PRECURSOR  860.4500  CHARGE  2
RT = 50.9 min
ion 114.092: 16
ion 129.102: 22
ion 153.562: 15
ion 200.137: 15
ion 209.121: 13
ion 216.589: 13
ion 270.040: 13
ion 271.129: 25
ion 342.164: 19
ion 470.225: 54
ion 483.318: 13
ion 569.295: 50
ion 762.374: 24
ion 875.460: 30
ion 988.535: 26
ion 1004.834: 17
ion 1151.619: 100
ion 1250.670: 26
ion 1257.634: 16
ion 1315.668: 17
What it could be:
1. [Acetyl]-VEAQVYILSKEEGGR (confidence 0.90)
Modifications: acetylation on the N-terminus
Formula: C75H122N20O26
Theoretical neutral mass: 1718.8839 Da
Error: +0.9 ppm
Share of listed intensity explained: 71%
From protein: Elongation factor Tu, mitochondrial (TUFM, P49411)
Location: 355-369
Protein's organism: Homo sapiens
Measured neutral mass: 1718.885 Da
Peak labels:
m/z 1151.619: y10
m/z 470.225: b4
m/z 569.295: b5
m/z 875.460: y8
m/z 1250.670: y11
m/z 988.535: y9
m/z 271.129: b2
m/z 762.374: y7
m/z 342.164: b3
m/z 114.092: a1

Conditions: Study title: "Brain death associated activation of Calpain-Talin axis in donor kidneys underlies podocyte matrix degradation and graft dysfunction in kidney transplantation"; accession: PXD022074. The sample comes from Homo sapiens. Experimental condition: run type: fraction series; material: kidney cortex biopsy, pooled; fraction: gel slice 14. Proteins were proteolysed with trypsin. Source instrument: Q Exactive HF.